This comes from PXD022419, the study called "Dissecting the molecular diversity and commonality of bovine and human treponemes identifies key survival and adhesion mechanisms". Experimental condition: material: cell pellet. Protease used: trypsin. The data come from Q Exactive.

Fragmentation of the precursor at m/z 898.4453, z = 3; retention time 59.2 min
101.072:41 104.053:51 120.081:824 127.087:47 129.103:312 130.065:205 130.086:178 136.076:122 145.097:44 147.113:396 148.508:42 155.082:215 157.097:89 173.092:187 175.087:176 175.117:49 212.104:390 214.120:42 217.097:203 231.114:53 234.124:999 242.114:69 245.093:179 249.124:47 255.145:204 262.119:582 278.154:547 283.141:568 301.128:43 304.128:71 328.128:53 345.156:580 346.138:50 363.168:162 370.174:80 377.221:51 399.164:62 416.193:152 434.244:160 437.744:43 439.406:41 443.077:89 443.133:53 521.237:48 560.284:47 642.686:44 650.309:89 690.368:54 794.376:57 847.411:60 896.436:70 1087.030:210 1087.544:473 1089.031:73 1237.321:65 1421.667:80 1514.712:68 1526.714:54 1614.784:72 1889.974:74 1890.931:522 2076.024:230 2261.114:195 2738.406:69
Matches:
* NFTASPGGAPGVEERPMVVFSEGVMK (90%)
Elemental formula: C118H185N31O37S2 | Calculated mass: 2692.2989 Da | Matched intensity: 72% | Source protein: D-stereospecific phenylhydantoinase (hyuA, A0A0B7GRA5) | Residues whose order the peaks leave open: N1-F2, A4-S5, G7-A9, P10-E14, R15-F20, S21-E22
Labelled peaks:
104.053 M immonium
120.081 F immonium
127.087 internal PG-CO
129.103 y1-H2O
130.086 y1-NH3
145.097 internal TA-CO
147.113 y1
155.082 internal PG
157.097 internal GV
173.092 internal TA
212.104 internal PGG
231.114 internal MV
234.124 a2
242.114 internal SPG
245.093 b2-NH3
249.124 internal FT
262.119 b2
278.154 y2
283.141 internal PGGA
345.156 b3-H2O
346.138 b3-NH3
363.168 b3
377.221 y3
416.193 b4-H2O
434.244 y4
521.237 b5
650.309 y6
690.368 y12(2+)
1087.030 y21(2+)
1890.931 y17
2076.024 y20